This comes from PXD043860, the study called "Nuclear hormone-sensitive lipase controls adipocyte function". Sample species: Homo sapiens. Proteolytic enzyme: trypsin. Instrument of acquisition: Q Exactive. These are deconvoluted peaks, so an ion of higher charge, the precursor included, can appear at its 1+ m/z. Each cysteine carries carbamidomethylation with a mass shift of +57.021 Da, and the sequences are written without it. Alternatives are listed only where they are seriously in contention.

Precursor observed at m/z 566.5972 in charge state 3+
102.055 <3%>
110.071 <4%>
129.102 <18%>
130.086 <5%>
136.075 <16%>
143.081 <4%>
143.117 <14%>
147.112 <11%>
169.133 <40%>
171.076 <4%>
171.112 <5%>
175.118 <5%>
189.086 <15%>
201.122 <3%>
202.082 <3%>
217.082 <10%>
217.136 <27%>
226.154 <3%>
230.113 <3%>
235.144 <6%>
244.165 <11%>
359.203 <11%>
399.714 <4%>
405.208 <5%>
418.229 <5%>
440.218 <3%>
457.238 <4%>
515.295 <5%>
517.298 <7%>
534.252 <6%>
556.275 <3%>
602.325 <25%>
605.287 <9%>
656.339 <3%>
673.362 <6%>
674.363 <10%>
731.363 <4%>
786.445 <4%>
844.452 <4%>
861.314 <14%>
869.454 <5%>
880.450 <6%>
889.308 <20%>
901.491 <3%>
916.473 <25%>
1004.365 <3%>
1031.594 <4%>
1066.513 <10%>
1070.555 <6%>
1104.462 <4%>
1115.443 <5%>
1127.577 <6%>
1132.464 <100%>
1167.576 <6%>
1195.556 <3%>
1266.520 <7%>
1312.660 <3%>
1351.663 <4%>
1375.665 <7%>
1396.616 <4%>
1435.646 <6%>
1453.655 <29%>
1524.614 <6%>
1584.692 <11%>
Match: LMGSNEGEFKAEGNSK - very high
Theoretical neutral mass: 1696.7726 Da; Matched intensity: 24%; From protein: Collagen alpha-1(III) chain (COL3A1, P02461); Organism: Homo sapiens; Precursor neutral mass: 1696.770 Da
Fragment assignments: 102.055: immonium E, 129.102: y1-H2O, 130.086: y1-NH3, 147.112: y1, 217.136: a2, 405.208: y4, 534.252: y5, 605.287: y6, 880.450: y8, 1066.513: y10, 1195.556: y11, 1435.646: y14-H2O, 1453.655: y14, 1584.692: y15